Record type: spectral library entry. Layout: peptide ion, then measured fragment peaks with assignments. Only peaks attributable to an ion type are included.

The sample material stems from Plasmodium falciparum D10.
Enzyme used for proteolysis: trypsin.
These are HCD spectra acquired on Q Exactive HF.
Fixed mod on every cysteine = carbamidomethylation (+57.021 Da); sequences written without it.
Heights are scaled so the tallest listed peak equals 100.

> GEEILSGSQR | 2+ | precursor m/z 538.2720
> 84.045 <21> [immonium E-18]
> 86.097 <100> [immonium L/I]
> 101.071 <12> [immonium Q]
> 102.056 <23> [immonium E]
> 112.087 <8> [immonium R-17]
> 158.093 <7> [y1-17]
> 159.077 <26> [a2]
> 175.119 <36> [y1]
> 187.072 <53> [b2]
> 316.114 <24> [b3]
> 447.232 <15> [y4]
> 534.265 <42> [y5]
> 647.349 <39> [y6]
> 760.435 <13> [y7]
> 889.470 <7> [y8]
Estimated confidence: 99%

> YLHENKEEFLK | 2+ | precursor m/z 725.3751
> 102.055 <8> [immonium E]
> 110.072 <100> [immonium H]
> 120.081 <24> [immonium F]
> 129.102 <61> [y1-18]
> 130.087 <38> [y1-17]
> 136.076 <70> [immonium Y]
> 147.113 <59> [y1]
> 239.113 <9> [internal HE-28]
> 249.097 <9> [internal HE-18]
> 249.160 <47> [a2]
> 251.150 <12> [internal LH]
> 260.198 <25> [y2]
> 267.109 <25> [internal HE]
> 277.118 <8> [internal EF]
> 277.155 <7> [b2]
> 396.202 <11> [b3-18]
> 407.264 <16> [y3]
> 414.214 <41> [b3]
> 509.245 <7> [internal HENK]
> 522.243 <6> [b8^2]
> 536.305 <14> [y4]
> 543.256 <11> [b4]
> 578.287 <11> [y9-18^2]
> 587.299 <96> [y9^2]
> 595.772 <6> [b9^2]
> 643.841 <13> [y10^2]
> 647.339 <7> [y5-18]
> 657.298 <9> [b5]
> 665.349 <12> [y5]
> 785.398 <6> [b6]
> 793.446 <6> [y6]
> 896.416 <7> [b7-18]
> 907.491 <26> [y7]
> 1018.510 <9> [y8-18]
> 1036.533 <37> [y8]
> 1043.474 <10> [b8]
> 1173.584 <24> [y9]
> 1190.538 <10> [b9]
Estimated confidence: 99%

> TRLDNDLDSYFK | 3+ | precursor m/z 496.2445
> 120.081 <28> [immonium F]
> 129.102 <31> [y1-18]
> 130.086 <16> [y1-17]
> 136.075 <62> [immonium Y]
> 147.112 <27> [y1]
> 201.123 <12> [internal LD-28]
> 203.064 <4> [internal DS]
> 223.105 <8> [internal SY-28]
> 229.118 <7> [internal LD]
> 241.129 <21> [b2-17]
> 251.102 <6> [internal SY]
> 258.155 <16> [b2]
> 276.170 <6> [y2-18]
> 294.180 <47> [y2]
> 348.117 <21> [internal DSY-18]
> 349.654 <4> [b6-17^2]
> 358.172 <5> [b6^2]
> 366.128 <12> [internal DSY]
> 457.243 <11> [y3]
> 486.265 <31> [b4]
> 544.275 <23> [y4]
> 583.276 <4> [b5-17]
> 600.309 <22> [b5]
> 659.301 <40> [y5]
> 698.308 <16> [b6-17]
> 715.335 <100> [b6]
Estimated confidence: 99%